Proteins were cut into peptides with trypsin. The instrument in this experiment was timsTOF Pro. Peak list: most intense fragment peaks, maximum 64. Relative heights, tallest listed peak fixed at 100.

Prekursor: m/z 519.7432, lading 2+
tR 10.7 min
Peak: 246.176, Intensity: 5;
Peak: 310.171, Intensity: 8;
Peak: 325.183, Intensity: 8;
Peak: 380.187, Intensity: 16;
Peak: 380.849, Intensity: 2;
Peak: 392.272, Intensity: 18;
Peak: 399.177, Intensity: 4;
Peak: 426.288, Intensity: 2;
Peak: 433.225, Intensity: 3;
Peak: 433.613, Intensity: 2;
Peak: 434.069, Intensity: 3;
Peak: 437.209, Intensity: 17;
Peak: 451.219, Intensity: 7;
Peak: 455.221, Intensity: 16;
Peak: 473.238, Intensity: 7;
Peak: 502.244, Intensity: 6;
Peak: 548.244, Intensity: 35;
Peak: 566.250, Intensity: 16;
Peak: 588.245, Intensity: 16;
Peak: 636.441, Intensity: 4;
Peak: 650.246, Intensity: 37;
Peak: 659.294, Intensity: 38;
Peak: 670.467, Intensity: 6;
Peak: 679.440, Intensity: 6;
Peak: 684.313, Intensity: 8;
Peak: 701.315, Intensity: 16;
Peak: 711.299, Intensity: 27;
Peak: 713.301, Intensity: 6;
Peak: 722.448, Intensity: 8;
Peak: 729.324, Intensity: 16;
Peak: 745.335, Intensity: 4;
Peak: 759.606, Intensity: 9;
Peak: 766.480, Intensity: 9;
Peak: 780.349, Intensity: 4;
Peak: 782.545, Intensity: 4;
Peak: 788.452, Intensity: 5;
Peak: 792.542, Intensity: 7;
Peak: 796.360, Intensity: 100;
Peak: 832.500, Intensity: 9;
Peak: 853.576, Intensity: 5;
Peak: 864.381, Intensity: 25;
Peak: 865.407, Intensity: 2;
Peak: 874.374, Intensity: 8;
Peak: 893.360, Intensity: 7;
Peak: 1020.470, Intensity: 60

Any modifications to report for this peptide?
No, nothing to report.

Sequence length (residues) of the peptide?
8 residues.

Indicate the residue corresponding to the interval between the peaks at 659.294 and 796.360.
For a gap of 137.066, the match is histidine (H), with residue mass 137.059.

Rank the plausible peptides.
{"ELHADYYK": "98%"}

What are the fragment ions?
796.360 y6
659.294 y5
548.244 b5-H2O
711.299 b6-H2O
437.209 int. LHAD
566.250 b5
455.221 y7 2+
701.315 a6
380.187 b3
729.324 b6
874.374 b7-H2O
310.171 y2
473.238 y3
451.219 b4

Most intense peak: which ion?
The ion at m/z 796.360 is y6, corresponding to the last 6 residues (HADYYK), charge 1+.

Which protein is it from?
asparagine--tRNA ligase (PDIGIT_LOCUS8044, A0A9W4XK71), residues 221 to 228.

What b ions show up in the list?
b3, b4, b5 and b6.

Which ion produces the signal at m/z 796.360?
Ion y6 is the peak at m/z 796.360: the last 6 residues (HADYYK), charge 1+.